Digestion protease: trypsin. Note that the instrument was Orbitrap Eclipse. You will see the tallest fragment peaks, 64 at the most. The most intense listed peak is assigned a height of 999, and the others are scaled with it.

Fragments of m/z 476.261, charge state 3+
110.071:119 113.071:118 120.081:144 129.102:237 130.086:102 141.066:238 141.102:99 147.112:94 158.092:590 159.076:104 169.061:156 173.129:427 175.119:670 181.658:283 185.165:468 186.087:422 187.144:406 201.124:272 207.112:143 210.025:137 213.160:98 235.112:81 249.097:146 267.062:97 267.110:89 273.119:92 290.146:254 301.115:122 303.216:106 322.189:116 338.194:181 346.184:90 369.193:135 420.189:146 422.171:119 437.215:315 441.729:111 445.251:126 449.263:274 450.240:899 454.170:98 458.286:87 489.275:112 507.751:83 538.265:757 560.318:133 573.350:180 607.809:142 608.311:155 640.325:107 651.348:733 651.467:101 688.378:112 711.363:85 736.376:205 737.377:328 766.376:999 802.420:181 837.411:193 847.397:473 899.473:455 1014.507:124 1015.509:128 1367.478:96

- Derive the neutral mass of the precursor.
  Applying (m/z − 1.00728) × 3 yields 1425.761 Da.

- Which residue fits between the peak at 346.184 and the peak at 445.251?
  The gap amounts to 99.067; the matching residue is valine (V) at residue mass 99.068.

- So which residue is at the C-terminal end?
  The residue is arginine (R).

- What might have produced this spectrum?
  LVSLDPNDKVNGR
Estimated confidence: 99%

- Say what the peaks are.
  - y8(2+), 450.240
- y1, 175.119
- y1-17, 158.092
- a2, 185.165
- y8, 899.473
- b8-17, 837.411
- y7, 802.420
- y5, 573.350
- y11(2+) M+1, 608.311
- y11(2+), 607.809
- y9 M+1, 1015.509
- y4, 445.251
- y9, 1014.507
- y6, 688.378
- y8-17(2+), 441.729
- b2, 213.160
- y3, 346.184
- y9(2+), 507.751

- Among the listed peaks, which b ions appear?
  b2.

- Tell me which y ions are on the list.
  y1, y3, y4, y5, y6, y7, y8, y9 and y11.

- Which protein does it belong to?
  Glutamate synthase [NADPH] large chain (gltB, P96218), residues 574 to 586.